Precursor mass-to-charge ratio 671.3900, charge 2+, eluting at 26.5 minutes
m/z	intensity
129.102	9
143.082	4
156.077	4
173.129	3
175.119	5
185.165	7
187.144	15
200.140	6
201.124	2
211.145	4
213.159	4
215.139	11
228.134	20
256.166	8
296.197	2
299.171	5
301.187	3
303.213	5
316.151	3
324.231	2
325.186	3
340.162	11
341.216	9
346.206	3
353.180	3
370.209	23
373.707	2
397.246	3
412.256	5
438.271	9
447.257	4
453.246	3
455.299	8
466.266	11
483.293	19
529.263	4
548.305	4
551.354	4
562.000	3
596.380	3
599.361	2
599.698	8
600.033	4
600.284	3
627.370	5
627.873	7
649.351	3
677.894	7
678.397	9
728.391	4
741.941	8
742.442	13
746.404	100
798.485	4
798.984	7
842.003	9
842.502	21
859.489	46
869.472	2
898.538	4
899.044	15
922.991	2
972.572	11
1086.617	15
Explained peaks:
* 346.206 = y4
* 447.257 = y5 +T
* 548.305 = y6 +T
* 649.351 = y7 +T
* 746.404 = y8 +P
* 373.707 = y8++
* 859.489 = y9 +I
* 972.572 = y10 +I
* 1086.617 = y11 +N
* 143.082 = b2 +AA
* 256.166 = b3 +I
* 370.209 = b4 +N
* 483.293 = b5 +I
* 596.380 = b6 +I
* 129.102 = y1-H2O
* 200.140 = y2-H2O
* 201.124 = y2-NH3
* 728.391 = y8-H2O
* 353.180 = b4-NH3
* 466.266 = b5-NH3
* 455.299 = a5
* 211.145 = internal-IP
* 228.134 = internal-IN
* 299.171 = internal-AIN
* 341.216 = internal-INI
* 412.256 = internal-AINI
* 438.271 = internal-NIIP
* 529.263 = internal-PTTTGA
Ranked matches:
1. AAINIIPTTTGAAK (very strong)
Chemical formula: C59H104N16O19
Matched intensity: 61%
Bond coverage: 9 of 13
Protein: Glyceraldehyde-3-phosphate dehydrogenase (Amuc_1417, B2UKW7)
Taxon: Akkermansia muciniphila
Neutral mass: 1340.765 Da
Specificity: one end was not made by the enzyme
Stretches of unproven order: G11-K14

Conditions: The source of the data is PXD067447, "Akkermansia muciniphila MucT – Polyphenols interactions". Sample: Akkermansia muciniphila ATCC BAA-835. Sample details: strain: MucT (ATCC BAA-835); material: cells; medium: basal medium; treatment: vehicle control; time: 12 h. The proteins underwent trypsin digestion. Fragmentation was carried out by HCD, with Orbitrap Exploris 480 as the instrument.